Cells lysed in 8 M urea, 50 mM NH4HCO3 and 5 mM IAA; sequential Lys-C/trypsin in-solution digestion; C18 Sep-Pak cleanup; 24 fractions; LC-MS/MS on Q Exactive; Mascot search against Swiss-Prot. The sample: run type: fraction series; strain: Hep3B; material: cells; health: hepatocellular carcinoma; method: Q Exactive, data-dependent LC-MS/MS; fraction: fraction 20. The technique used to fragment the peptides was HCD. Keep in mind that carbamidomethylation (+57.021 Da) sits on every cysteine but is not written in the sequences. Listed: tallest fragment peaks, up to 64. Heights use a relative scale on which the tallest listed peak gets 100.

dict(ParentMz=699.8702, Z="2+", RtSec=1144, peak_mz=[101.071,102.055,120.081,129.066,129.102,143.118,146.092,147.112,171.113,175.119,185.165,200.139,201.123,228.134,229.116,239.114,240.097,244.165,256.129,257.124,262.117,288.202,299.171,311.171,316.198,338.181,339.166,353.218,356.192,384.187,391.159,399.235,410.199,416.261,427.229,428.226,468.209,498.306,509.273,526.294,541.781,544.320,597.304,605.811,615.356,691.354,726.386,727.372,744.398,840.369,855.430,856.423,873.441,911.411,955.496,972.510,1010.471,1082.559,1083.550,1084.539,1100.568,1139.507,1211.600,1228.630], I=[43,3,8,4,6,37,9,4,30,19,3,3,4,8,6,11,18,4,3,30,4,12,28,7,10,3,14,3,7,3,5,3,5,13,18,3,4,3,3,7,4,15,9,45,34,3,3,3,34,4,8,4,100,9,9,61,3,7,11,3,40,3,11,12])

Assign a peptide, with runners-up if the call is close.
- AVQQVEEAQQLR (confidence 99%)

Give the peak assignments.
101.071: Imm-Q; 102.055: Imm-E; 143.118: a2; 171.113: b2; 175.119: y1; 200.139: internal VQ-CO; 201.123: internal VE-CO; 228.134: internal VQ; 229.116: internal VE; 257.124: internal QQ; 288.202: y2; 299.171: b3; 356.192: internal VQQ; 399.235: y3-NH3; 410.199: b4-NH3; 416.261: y3; 427.229: b4; 498.306: a5; 509.273: b5-NH3; 526.294: b5; 541.781: y9-H2O^2; 544.320: y4; 605.811: y10-H2O^2; 615.356: y5; 691.354: parent-NH3^2; 726.386: y6-H2O; 727.372: y6-NH3; 744.398: y6; 856.423: y7-NH3; 873.441: y7; 972.510: y8; 1082.559: y9-H2O; 1083.550: y9-NH3; 1100.568: y9; 1211.600: y10-NH3; 1228.630: y10

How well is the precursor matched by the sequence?
Calculated m/z 699.8704 implies an error of -0.3 ppm.

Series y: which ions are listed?
y1, y2, y3, y4, y5, y6, y7, y8, y9 and y10.

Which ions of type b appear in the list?
b2, b3, b4 and b5.